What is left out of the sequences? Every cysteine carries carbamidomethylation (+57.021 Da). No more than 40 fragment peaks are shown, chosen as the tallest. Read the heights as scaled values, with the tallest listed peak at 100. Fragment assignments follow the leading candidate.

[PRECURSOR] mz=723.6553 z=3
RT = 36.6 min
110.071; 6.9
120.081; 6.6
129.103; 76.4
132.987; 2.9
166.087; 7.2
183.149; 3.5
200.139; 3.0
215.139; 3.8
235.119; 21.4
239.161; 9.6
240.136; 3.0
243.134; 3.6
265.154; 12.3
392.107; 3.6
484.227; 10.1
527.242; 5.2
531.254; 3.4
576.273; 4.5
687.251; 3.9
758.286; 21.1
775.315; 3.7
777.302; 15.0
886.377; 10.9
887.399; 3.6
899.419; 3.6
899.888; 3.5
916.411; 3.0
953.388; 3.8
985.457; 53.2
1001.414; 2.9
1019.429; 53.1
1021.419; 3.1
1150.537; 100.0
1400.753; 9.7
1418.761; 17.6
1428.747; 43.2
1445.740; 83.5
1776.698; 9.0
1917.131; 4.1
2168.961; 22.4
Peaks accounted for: y1+ at 166.087 | y2+ at 265.154 | y7+ at 916.411 | y8++ at 527.242 | y9+ at 1150.537 | y15++ at 899.888 | b2+ at 243.134 | b4+ at 531.254 | b9+ at 1019.429 | b15+ at 1776.698 | b8-H2O+ at 886.377 | b9-H2O+ at 1001.414 | a2+ at 215.139 | precursor+ at 2168.961 | int. CCA at 392.107 | int. PHECY at 687.251 | imm H at 110.071 | imm F at 120.081
Matches:
- LEKCCAAADPHECYAKVF (99%)
PTMs: only the fixed ones; Calculated monoisotopic mass: 2167.9489 Da; Share of listed intensity explained: 40%; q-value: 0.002

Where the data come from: The sample derives from Homo sapiens. Recorded for this sample: material: blood plasma; extract: acetonitrile precipitation and HLB solid-phase extraction (peptides). Note that the peptides were measured with no protease digestion. Acquisition instrument: Q Exactive.